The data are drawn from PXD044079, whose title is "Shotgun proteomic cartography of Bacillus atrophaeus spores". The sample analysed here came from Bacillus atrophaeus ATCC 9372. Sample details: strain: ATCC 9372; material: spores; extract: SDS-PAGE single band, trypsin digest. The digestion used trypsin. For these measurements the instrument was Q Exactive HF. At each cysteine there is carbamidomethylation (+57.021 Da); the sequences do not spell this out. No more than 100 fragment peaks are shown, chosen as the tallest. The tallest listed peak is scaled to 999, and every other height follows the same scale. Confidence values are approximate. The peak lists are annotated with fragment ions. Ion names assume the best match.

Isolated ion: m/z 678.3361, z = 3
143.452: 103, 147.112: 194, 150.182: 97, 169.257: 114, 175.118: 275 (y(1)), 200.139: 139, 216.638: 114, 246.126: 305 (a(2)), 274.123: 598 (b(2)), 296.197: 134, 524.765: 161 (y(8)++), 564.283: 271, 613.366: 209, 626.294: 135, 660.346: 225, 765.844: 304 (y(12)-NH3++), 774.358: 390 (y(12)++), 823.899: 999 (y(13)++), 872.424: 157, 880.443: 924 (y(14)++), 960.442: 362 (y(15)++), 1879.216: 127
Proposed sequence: ICIVQQQDTIDRVCER
P(correct): 90%
Modifications: only the fixed ones
Bond coverage: 6 of 15
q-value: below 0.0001
Source protein: Morphogenetic spore protein (Stage VI sporulation) (BATR1942_11825, A0ABN3ZAX3)
Taxon: Bacillus atrophaeus
Precursor neutral mass: 2031.986 Da
Order not shown by the fragments: Q5-D8, T9-E15